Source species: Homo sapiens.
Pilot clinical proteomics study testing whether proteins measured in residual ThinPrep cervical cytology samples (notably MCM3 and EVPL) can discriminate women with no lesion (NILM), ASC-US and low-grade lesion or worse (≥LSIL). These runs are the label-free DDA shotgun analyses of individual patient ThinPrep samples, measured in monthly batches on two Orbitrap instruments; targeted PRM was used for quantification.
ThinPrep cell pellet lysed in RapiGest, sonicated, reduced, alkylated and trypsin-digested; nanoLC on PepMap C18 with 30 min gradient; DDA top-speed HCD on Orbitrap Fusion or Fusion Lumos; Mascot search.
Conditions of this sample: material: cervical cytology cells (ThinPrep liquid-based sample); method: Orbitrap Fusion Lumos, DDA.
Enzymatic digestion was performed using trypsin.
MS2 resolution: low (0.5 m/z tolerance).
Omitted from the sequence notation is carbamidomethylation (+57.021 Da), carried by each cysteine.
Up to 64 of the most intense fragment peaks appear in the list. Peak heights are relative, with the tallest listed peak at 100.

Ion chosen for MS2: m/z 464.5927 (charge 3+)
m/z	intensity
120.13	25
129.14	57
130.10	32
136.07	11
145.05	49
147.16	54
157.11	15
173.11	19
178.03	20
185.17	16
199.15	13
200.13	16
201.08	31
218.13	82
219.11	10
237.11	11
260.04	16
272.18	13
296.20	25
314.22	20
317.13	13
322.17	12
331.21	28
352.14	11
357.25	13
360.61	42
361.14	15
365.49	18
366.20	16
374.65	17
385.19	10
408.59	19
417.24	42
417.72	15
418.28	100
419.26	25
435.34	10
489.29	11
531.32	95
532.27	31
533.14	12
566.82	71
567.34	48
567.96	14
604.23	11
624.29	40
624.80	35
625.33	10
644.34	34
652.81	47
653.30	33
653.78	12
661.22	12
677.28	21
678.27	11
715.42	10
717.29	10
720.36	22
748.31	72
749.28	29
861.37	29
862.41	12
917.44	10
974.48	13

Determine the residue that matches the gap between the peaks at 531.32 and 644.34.
The spacing comes out at 113.02. That corresponds to leucine or isoleucine (L/I), residue mass 113.08.

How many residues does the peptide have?
The peptide is 13 residues long.

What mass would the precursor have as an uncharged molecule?
Subtract 1.00728 from the m/z and multiply the result by 3: 1390.756 Da.

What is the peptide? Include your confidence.
SGDFRNALLSLAK, probability 99%

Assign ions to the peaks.
147.16 = y1 +K, 218.13 = y2 +A, 331.21 = y3 +L, 418.28 = y4 +S, 531.32 = y5 +L, 644.34 = y6 +L, 715.42 = y7 +A, 566.82 = y10²⁺ +FRN, 624.29 = y11²⁺ +D, 652.81 = y12²⁺ +G, 145.05 = b2 +SG, 260.04 = b3 +D, 677.28 = b6 +FRN, 748.31 = b7 +A, 374.65 = b7²⁺, 861.37 = b8 +L, 974.48 = b9 +L, 129.14 = y1-H2O, 200.13 = y2-H2O, 120.13 = imm F, 419.26 = y4+i, 532.27 = y5+i, 678.27 = b6+i, 749.28 = b7+i, 862.41 = b8+i

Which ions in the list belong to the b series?
b2, b3, b6, b7, b8 and b9.

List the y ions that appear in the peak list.
y1, y2, y3, y4, y5, y6, y7, y10, y11 and y12.